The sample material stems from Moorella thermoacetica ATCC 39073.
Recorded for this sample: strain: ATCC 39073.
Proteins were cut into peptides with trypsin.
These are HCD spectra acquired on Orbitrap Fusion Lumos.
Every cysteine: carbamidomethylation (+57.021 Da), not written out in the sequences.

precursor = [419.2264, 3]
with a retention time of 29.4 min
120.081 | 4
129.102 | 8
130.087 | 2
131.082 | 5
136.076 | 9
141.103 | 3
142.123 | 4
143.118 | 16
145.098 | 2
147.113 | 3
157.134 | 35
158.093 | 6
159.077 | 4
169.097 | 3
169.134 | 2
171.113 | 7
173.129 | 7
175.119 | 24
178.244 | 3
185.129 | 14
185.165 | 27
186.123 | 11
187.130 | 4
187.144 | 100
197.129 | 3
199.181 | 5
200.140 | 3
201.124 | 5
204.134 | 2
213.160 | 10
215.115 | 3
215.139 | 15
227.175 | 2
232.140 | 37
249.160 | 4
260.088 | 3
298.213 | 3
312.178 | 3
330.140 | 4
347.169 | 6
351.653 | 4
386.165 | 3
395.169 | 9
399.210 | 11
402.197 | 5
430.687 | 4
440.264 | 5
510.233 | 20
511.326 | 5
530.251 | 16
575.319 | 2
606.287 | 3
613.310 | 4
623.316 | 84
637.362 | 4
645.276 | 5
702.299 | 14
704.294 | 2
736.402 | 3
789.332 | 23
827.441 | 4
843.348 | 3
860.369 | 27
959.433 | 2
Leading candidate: VETVTIDVHSR (confidence 50%)
Neutral mass: 1254.657 Da
Interpreted peaks:
y1-NH3: 158.093
y1: 175.119
a2: 201.124
y3: 399.210
y5: 613.310
y7: 827.441
Probably mixed in: ALLVASGDMSHR (3+), giving b2 185.129, b3 298.213, y2 312.178, y4 530.251, y5 645.276, y6 702.299, y7 789.332, y8 860.369, y9 959.433